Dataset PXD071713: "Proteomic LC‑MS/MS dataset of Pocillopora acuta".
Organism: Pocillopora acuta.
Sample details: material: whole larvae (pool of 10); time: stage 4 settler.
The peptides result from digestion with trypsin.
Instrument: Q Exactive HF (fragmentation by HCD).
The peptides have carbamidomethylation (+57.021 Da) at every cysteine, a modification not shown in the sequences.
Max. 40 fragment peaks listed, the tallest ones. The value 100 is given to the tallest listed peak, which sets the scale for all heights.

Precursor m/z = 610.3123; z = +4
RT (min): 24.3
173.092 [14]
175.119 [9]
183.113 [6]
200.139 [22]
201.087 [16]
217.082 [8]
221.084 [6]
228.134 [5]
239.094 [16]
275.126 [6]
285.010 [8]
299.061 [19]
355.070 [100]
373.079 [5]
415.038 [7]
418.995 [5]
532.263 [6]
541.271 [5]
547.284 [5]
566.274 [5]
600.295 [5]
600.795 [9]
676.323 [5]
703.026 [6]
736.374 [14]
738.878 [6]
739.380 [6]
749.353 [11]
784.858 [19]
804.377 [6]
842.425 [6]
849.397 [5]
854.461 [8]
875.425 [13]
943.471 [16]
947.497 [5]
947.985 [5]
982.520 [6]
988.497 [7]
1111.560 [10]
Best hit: AEVASSPSKDEIIEQSELSYKK
Conf.: tentative
Precursor neutral mass: 2437.220 Da
Fragment assignments: 201.087 = b2, 173.092 = a2, 1111.560 = y9, 854.461 = y7, 982.520 = y8, 947.497 = y16 2+, 547.284 = y9-H2O 2+